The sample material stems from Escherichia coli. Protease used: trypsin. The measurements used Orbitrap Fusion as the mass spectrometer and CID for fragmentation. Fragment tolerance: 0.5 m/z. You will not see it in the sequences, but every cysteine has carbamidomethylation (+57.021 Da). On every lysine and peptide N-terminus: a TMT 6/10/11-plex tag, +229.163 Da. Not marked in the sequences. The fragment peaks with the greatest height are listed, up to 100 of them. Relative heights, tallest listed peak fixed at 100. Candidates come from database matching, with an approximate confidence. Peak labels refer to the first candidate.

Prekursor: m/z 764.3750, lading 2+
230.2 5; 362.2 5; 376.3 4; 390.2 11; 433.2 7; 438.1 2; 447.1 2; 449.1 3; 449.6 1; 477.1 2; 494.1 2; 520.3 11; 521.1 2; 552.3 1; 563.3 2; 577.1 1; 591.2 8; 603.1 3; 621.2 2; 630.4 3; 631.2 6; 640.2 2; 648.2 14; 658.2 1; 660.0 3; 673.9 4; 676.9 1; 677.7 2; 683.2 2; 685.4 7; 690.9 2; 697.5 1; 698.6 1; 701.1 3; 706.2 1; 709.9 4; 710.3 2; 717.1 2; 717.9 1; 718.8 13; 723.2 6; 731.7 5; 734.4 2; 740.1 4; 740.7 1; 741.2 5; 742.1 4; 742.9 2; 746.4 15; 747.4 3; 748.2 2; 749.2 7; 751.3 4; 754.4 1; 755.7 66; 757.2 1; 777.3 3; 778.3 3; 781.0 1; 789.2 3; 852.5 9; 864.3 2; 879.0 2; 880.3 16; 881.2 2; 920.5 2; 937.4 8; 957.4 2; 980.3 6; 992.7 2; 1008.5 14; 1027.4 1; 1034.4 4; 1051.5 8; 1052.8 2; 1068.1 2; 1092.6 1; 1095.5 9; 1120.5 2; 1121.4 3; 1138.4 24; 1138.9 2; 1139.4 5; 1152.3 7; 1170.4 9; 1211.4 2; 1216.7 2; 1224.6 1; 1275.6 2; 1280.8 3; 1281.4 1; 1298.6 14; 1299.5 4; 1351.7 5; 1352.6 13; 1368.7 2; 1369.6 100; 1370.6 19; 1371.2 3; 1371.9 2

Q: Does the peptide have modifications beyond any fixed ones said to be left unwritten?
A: Negative.

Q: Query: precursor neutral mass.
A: 1526.735 Da [(m/z − 1.00728) × 2].

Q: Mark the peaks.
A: 376.3 -> y1, 433.2 -> y2, 520.3 -> y3, 648.2 -> y4, 777.3 -> y5, 937.4 -> y6, 1051.5 -> y7, 1138.4 -> y8, 390.2 -> b1, 591.2 -> b3, 751.3 -> b4, 880.3 -> b5, 1008.5 -> b6, 1095.5 -> b7, 1152.3 -> b8, 630.4 -> y4-H2O, 362.2 -> a1, 449.1 -> a2, 563.3 -> a3, 755.7 -> p-H2O++, 881.2 -> b5 isotope

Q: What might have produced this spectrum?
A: CSNCEQSGK
ID confidence: 99%